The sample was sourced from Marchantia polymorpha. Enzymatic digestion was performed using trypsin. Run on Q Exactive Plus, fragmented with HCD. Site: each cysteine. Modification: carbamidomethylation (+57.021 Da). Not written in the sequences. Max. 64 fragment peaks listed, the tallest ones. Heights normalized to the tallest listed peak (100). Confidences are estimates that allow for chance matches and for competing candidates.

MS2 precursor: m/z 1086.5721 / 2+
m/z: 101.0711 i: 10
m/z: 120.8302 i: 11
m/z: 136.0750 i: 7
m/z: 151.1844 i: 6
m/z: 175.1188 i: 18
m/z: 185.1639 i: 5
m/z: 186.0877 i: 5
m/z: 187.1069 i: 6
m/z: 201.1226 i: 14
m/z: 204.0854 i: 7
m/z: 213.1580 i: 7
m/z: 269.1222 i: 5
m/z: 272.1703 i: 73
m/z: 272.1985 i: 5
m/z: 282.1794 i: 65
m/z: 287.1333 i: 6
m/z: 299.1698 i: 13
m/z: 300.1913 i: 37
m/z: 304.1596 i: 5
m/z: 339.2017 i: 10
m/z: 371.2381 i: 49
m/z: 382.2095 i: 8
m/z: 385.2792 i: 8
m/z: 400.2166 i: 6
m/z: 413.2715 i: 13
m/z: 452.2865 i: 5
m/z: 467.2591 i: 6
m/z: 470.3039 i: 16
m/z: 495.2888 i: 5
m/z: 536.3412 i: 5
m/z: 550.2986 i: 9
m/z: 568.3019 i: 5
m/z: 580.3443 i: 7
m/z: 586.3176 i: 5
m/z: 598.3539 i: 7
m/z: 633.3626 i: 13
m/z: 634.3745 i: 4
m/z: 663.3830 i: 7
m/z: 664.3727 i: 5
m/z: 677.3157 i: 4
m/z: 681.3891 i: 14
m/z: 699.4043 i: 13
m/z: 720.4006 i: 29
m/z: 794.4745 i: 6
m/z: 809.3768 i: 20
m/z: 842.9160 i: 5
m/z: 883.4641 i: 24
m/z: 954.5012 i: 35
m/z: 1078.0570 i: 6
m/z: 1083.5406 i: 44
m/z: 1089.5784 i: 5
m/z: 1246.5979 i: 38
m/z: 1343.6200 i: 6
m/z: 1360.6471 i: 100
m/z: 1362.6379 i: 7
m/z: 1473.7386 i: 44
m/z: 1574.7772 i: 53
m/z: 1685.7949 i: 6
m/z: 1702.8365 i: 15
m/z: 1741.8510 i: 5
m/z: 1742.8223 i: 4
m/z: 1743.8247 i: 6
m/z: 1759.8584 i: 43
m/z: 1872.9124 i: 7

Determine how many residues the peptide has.
The peptide has 19 residues.

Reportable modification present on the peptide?
Modifications to report: none.

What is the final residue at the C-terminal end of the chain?
Arginine (R).

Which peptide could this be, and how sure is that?
LSVLGQTINYEAYSYVVPR
Confidence in the match: 0.99

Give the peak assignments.
101.0711: imm Q | 136.0750: imm Y | 175.1188: y1 | 185.1639: internal VL-CO | 186.0877: internal GQ | 187.1069: internal SV | 201.1226: b2 | 213.1580: internal VL | 269.1222: internal GQT-H2O | 272.1703: y2 | 272.1985: a3 | 282.1794: b3-H2O | 287.1333: internal GQT | 299.1698: internal LGQ | 300.1913: b3 | 371.2381: y3 | 385.2792: a4 | 400.2166: internal LGQT | 413.2715: b4 | 452.2865: b5-H2O | 580.3443: b6-H2O | 598.3539: b6 | 633.3626: y5 | 681.3891: b7-H2O | 699.4043: b7 | 720.4006: y6 | 794.4745: b8-H2O | 842.9160: y14-H2O++ | 883.4641: y7 | 954.5012: y8 | 1078.0570: precursor-NH3++ | 1083.5406: y9 | 1089.5784: b10 | 1246.5979: y10 | 1343.6200: y11-NH3 | 1360.6471: y11 | 1473.7386: y12 | 1574.7772: y13 | 1685.7949: b15-NH3 | 1702.8365: b15 | 1741.8510: y15-H2O | 1742.8223: y15-NH3 | 1743.8247: y15-NH3 iso1 | 1759.8584: y15

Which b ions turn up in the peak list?
b2, b3, b4, b6, b7, b10 and b15.